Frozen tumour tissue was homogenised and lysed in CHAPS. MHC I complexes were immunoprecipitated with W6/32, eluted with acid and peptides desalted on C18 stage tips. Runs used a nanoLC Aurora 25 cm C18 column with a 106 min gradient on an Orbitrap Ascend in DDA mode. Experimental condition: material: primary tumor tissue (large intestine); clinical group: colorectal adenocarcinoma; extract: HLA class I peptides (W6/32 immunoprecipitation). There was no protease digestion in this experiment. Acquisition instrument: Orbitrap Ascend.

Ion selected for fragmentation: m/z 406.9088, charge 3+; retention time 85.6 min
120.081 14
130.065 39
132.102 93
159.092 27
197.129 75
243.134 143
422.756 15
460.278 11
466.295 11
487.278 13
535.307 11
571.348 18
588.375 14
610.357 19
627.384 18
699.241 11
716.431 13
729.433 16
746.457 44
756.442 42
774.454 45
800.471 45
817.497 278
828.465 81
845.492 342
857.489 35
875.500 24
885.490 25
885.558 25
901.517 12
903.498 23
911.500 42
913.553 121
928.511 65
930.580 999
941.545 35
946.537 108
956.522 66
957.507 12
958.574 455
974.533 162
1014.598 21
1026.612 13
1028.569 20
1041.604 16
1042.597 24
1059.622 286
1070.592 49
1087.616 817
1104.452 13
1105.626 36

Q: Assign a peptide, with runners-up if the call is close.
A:
1) RRFKWAIEL (prob. 0.99)

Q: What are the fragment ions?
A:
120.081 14 imm. F
130.065 39 none
132.102 93 y1
159.092 27 imm. W
197.129 75 none
243.134 143 y2-H2O
422.756 15 none
460.278 11 b3
466.295 11 none
487.278 13 none
535.307 11 b8-H2O^2
571.348 18 b4-NH3
588.375 14 b4
610.357 19 none
627.384 18 none
699.241 11 none
716.431 13 none
729.433 16 none
746.457 44 a5
756.442 42 b5-H2O
774.454 45 b5
800.471 45 none
817.497 278 a6
828.465 81 b6-NH3
845.492 342 b6
857.489 35 none
875.500 24 none
885.490 25 none
885.558 25 none
901.517 12 none
903.498 23 none
911.500 42 none
913.553 121 none
928.511 65 none
930.580 999 a7
941.545 35 b7-NH3
946.537 108 none
956.522 66 none
957.507 12 none
958.574 455 b7
974.533 162 none
1014.598 21 none
1026.612 13 none
1028.569 20 none
1041.604 16 none
1042.597 24 none
1059.622 286 a8
1070.592 49 b8-NH3
1087.616 817 b8
1104.452 13 none
1105.626 36 none

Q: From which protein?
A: ER membrane protein complex subunit 4 (EMC4, Q5J8M3), residues 13 to 21.

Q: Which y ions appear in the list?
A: y1.

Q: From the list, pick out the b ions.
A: b3, b4, b5, b6, b7 and b8.